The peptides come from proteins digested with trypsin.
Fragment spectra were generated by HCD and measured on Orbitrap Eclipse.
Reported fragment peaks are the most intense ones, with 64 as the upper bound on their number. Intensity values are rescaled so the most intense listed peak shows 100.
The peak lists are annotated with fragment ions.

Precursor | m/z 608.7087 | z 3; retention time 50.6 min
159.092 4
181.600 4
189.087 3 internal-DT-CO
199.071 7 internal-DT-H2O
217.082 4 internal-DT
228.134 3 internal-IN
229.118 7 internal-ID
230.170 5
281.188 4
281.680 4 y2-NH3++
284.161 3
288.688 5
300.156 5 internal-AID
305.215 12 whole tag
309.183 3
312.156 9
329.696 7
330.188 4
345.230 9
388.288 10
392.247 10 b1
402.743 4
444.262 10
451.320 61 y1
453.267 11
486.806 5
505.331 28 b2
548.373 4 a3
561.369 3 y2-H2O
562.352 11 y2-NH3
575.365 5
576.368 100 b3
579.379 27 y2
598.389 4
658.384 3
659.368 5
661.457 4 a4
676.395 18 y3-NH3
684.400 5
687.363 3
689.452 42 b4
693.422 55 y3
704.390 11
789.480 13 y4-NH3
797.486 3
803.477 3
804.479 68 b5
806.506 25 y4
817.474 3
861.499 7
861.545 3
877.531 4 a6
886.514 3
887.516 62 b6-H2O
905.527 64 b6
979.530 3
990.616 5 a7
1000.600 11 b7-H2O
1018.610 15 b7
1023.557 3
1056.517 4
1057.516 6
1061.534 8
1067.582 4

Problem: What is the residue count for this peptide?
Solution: A total of 11 residues.

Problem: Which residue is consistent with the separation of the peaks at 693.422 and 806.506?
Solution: That is a gap of 113.084, so it matches leucine or isoleucine (L/I) (residue mass 113.084).

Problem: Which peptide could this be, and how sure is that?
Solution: [+304.2071]-SIAIDTIINQK[+304.2071]
Confidence in the match: very strong